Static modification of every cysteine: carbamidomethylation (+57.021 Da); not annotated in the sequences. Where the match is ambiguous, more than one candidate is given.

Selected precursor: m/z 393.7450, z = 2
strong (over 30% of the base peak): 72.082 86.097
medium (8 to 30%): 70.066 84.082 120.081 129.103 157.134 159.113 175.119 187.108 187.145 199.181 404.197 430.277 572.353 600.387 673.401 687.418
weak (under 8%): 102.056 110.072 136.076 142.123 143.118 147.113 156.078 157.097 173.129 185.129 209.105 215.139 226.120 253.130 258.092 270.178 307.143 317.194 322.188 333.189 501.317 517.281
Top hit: VSGILAAR 99%
Formula: C34H63N11O10; Monoisotopic mass: 785.4759 Da; Share of listed intensity explained: 53%; Bonds covered: 5 of 7; Protein match: ACT domain-containing protein (SMACR_02388, A0A8S8ZRP7); Order not fixed by the main ion series: G3-I4
Assigned peaks: 72.082 is immonium V, 86.097 is immonium L/I, 157.134 is internal LA-CO, 159.113 is a2, 175.119 is y1, 185.129 is internal LA, 187.108 is b2, 226.120 is b3-H2O, 317.194 is y3, 430.277 is y4, 600.387 is y6, 687.418 is y7

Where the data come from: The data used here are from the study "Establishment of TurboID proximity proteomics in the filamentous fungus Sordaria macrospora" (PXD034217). Species of origin: Sordaria macrospora. Sample details: material: mycelium; medium: Sordaria Westergaard's medium with 50 nM biotin and 40 mg/L arginine; time: 4 days growth; treatment: biotin boost 10 µM, 30 min; extract: biotin affinity purification (Strep-Tactin). Protease: trypsin. Source instrument: Q Exactive HF. Note that fragments of known charge are reported as if singly charged.